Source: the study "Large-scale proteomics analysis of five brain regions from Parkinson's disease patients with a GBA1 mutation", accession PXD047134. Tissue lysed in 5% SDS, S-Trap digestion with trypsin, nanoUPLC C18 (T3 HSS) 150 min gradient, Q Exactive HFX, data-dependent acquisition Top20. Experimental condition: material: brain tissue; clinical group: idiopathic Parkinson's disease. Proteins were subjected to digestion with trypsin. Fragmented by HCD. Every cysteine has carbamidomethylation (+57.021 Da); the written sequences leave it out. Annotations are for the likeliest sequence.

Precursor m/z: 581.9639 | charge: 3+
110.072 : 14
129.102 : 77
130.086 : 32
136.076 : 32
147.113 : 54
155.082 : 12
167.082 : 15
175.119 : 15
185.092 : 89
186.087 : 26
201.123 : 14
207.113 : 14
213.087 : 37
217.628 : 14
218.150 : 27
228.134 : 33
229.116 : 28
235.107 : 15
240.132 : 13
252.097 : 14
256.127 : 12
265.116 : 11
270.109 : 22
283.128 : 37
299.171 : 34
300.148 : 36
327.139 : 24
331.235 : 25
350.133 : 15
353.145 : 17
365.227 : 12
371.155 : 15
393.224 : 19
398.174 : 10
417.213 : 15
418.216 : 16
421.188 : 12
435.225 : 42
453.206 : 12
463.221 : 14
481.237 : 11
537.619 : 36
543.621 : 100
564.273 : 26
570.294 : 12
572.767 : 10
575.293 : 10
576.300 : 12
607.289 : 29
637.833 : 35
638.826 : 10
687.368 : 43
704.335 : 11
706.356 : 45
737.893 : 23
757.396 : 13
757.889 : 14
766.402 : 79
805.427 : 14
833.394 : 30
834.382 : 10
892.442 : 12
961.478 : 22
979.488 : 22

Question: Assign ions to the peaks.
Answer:
m/z 147.11: y1 +K
m/z 218.15: y2 +A
m/z 331.24: y3 +L
m/z 833.39: y7
m/z 961.48: y8 +K
m/z 637.83: y11++ +ANK
m/z 687.37: y12++ +V
m/z 737.89: y13++ +T
m/z 766.40: y14++ +G
m/z 543.62: y15+++ +P
m/z 213.09: b2 +DP
m/z 270.11: b3 +G
m/z 371.16: b4 +T
m/z 129.10: y1-H2O
m/z 130.09: y1-NH3
m/z 201.12: y2-NH3
m/z 757.40: y14-H2O++
m/z 757.89: y14-NH3++
m/z 252.10: b3-H2O
m/z 353.15: b4-H2O
m/z 185.09: a2
m/z 155.08: internal-PG
m/z 186.09: internal-AN
m/z 256.13: internal-PGT

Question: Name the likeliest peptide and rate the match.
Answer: DPGTVANKKEEEDLAK, very high